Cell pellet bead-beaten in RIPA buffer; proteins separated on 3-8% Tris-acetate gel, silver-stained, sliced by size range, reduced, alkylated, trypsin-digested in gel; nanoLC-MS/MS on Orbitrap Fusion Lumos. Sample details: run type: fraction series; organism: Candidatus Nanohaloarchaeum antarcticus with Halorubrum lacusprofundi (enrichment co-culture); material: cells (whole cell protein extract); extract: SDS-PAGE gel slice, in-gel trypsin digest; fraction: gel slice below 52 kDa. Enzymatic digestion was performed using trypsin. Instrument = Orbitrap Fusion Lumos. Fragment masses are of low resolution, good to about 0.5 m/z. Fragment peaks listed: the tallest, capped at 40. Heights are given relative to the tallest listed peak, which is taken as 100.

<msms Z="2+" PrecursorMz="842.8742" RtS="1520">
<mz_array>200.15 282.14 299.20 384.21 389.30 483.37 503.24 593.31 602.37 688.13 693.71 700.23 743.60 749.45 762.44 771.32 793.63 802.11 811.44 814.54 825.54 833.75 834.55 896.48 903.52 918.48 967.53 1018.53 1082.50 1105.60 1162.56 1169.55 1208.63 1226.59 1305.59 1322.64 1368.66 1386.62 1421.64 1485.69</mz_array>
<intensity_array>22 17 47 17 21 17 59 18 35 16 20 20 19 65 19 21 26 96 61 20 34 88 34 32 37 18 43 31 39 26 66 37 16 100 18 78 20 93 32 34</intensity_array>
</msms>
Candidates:
  QAVC[+57.0215]GSDAM[+15.9949]FVNGGQK [firm]
PTMs: carbamidomethylation on C4 and oxidation on M9
Calculated monoisotopic mass: 1683.7345 Da
Intensity explained: 57%
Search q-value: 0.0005
Measured neutral mass: 1683.734 Da
Residues whose order the peaks leave open: Q1-A2, G13-K16
What each peak is:
1226.59,y12
1386.62,y13
833.75,precursor-18^2+
749.45,y7
503.24,y5
299.20,b3
967.53,y9
1082.50,y10
1169.55,y11
602.37,y6
1485.69,y14
896.48,y8
200.15,b2
389.30,y4
771.32,b8-18
700.23,b7-18
1368.66,y13-18
693.71,y13^2+
743.60,y14^2+
918.48,b9-18
282.14,b3-17
1208.63,y12-18